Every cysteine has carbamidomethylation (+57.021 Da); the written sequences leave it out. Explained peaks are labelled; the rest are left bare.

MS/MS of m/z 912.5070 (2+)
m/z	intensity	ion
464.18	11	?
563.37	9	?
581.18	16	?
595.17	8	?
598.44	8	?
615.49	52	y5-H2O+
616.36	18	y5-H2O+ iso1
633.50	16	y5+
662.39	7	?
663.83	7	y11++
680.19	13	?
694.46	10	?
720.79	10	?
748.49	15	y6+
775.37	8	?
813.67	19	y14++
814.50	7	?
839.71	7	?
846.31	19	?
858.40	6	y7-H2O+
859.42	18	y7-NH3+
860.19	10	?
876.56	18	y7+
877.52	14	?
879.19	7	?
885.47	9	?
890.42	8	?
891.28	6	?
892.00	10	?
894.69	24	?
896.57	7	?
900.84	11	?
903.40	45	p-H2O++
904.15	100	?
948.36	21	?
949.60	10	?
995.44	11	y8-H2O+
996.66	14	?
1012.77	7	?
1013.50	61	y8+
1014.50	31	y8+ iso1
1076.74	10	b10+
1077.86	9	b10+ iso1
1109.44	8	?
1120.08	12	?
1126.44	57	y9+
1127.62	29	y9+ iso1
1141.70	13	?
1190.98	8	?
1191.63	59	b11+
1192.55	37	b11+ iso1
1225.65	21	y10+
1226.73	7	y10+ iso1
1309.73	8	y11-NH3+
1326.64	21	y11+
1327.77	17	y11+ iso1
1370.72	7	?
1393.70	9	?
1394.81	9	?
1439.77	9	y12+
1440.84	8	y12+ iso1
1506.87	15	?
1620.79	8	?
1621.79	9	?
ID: VVSVLTVLHQDWLNGK[Oxidation] (confidence 0.99)
Calculated monoisotopic mass: 1822.9941 Da
Error: +2.9 ppm
Intensity explained: 56%
Bonds covered: 9 of 15
Order not shown by the fragments: S3-V4, W12-K16

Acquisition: Sample species: Homo sapiens. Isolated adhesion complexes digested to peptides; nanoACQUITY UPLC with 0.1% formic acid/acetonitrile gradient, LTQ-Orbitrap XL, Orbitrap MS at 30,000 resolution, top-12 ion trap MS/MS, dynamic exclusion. Low-resolution MS/MS; allow 0.5 m/z on fragment masses.